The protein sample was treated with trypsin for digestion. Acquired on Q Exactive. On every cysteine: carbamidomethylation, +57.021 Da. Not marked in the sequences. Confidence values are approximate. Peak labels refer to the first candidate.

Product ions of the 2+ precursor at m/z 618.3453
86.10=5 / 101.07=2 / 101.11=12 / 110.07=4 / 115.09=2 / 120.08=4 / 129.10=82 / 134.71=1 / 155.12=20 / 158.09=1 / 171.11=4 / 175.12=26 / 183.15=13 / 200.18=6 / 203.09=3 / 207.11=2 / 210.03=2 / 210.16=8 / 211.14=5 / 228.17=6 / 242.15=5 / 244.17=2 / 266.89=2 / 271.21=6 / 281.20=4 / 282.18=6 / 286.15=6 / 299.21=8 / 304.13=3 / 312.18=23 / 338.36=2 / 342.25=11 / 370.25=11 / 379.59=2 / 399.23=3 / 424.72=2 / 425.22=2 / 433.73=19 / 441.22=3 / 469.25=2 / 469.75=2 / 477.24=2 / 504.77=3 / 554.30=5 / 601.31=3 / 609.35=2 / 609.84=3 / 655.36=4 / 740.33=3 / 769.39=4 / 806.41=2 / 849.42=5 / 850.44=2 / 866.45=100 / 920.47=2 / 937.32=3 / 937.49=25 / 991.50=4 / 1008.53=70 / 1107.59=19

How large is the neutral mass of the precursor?
1234.676 Da, where the mass equals 2 times (m/z − 1.00728).

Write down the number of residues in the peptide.
Length: 11 residues.

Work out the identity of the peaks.
y1 (175.12); y2 (312.18); y3 (441.22); y4 (554.30); y5 (655.36); y6 (769.39); y7 (866.45); y7++ (433.73); y8 (937.49); y8++ (469.25); y9 (1008.53); y9++ (504.77); y10 (1107.59); b2 (228.17); b3 (299.21); b4 (370.25); y1-NH3 (158.09); y7-NH3 (849.42); y7-H2O++ (424.72); y7-NH3++ (425.22); y8-NH3 (920.47); y9-NH3 (991.50); b2-H2O (210.16); b2-NH3 (211.14); b3-H2O (281.20); b3-NH3 (282.18); a1 (101.11); a2 (200.18); a3 (271.21); a4 (342.25); precursor-NH3++ (609.84); int. VA (171.11); int. VAA (242.15); immonium L/I (86.10); immonium H (110.07)

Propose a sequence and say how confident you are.
  KVAAPNTLEHR - 99%

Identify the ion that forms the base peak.
m/z 866.45: y7, the last 7 residues (PNTLEHR), charge 1+.

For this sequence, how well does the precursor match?
A theoretical m/z of 618.3464 puts the error at -1.8 ppm.

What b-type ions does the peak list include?
b2, b3 and b4.

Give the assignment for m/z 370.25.
At m/z 370.25 the ion is b4, which denotes the first 4 residues (KVAA), charge 1+.